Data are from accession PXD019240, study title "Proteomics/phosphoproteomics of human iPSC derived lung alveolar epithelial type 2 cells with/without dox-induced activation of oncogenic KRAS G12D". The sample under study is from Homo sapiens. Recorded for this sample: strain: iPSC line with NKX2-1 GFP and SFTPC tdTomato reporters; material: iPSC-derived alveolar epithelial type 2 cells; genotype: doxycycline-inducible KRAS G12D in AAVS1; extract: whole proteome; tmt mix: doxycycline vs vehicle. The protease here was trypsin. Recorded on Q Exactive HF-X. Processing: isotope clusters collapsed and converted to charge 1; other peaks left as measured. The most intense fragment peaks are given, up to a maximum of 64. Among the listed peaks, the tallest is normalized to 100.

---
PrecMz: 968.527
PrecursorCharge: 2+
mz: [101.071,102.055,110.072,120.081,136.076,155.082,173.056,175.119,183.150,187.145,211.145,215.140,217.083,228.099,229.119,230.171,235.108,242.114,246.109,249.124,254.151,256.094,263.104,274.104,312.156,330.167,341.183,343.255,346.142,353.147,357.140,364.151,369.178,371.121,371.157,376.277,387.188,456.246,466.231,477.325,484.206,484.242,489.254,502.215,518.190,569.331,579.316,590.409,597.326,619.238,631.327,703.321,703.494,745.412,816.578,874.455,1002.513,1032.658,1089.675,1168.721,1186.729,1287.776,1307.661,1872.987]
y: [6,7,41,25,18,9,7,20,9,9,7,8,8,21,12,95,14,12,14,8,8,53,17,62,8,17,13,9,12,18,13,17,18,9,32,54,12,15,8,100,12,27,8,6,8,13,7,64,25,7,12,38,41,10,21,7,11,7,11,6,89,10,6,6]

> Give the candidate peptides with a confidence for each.
DGTIDFTPGSELLITK[+229.1629]
ID confidence: 0.99

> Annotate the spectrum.
376.277 y1, 477.325 y2, 590.409 y3, 703.494 y4, 816.578 y5, 1032.658 y7, 1089.675 y8, 1186.729 y9, 1287.776 y10, 173.056 b2, 274.104 b3, 387.188 b4, 502.215 b5, 1168.721 y9-18, 256.094 b3-18, 369.178 b4-18, 484.206 b5-18, 246.109 a3, 155.082 int. PG, 187.145 int. TI-28, 215.140 int. TI, 217.083 int. SE, 229.119 int. ID, 235.108 int. DF-28, 242.114 int. PGS, 249.124 int. FT, 263.104 int. DF, 312.156 int. TID-18, 330.167 int. TID, 346.142 int. DFT-18, 364.151 int. DFT, 371.157 int. PGSE, 484.242 int. PGSEL, 597.326 int. PGSELL, 102.055 immonium E, 120.081 immonium F, 230.171 whole tag

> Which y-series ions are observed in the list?
y1, y2, y3, y4, y5, y7, y8, y9 and y10.

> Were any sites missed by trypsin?
None.